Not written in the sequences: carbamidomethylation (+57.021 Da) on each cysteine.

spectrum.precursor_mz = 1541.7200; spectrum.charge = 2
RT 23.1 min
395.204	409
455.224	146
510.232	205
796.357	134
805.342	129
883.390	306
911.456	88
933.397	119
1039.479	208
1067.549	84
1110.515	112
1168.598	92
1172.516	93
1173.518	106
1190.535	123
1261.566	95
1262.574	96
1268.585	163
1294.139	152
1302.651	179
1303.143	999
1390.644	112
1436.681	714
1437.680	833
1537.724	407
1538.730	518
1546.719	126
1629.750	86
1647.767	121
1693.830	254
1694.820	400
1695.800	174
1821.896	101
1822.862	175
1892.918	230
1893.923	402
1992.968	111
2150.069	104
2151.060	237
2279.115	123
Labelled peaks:
- 395.204: y3+
- 455.224: internal PGTAQ
- 510.232: y4+
- 796.357: y7+
- 805.342: b8+
- 883.390: y8+
- 911.456: y19++
- 933.397: b9+
- 1039.479: y10+
- 1110.515: y11+
- 1172.516: b12-H2O+
- 1173.518: b12-NH3+
- 1190.535: b12+
- 1261.566: b13+
- 1262.574: b13+ isotope
- 1268.585: y13+
- 1294.139: y28-NH3++
- 1302.651: y28++
- 1436.681: y15+
- 1437.680: y15+ isotope
- 1537.724: y16+
- 1538.730: y16+ isotope
- 1629.750: b17-NH3+
- 1693.830: y18+
- 1694.820: y18+ isotope
- 1821.896: y19+
- 1892.918: y20+
- 1893.923: y20+ isotope
- 2150.069: y23+
- 2151.060: y23+ isotope
Likeliest peptide: DSFEPGTAQGTVAQGVTPAGTAGVSGTQN(deam)GYR
Certainty: fairly confident, 90%
Modified residues: deamidation on N29; Molecular formula: C129H200N38O50; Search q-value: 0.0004; Species: Myxococcus xanthus; Order taken from the database: D1-E4, P5-A8, G10-V12, G15-V16, P18-A19, G20-T21, G23-V24, G26-Q28, G30-R32

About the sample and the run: The sample comes from Myxococcus xanthus DK 1622. Cells grown exponentially in 1% CTT broth; whole-cell SLS lysis, trypsin digest and DIA, or biotin labelling, streptavidin pull-down and on-bead digest with DDA; nanoLC C18, Orbitrap Exploris 480, HCD. Proteins were proteolysed with trypsin. Acquisition details: instrument Orbitrap Exploris 480, fragmentation HCD.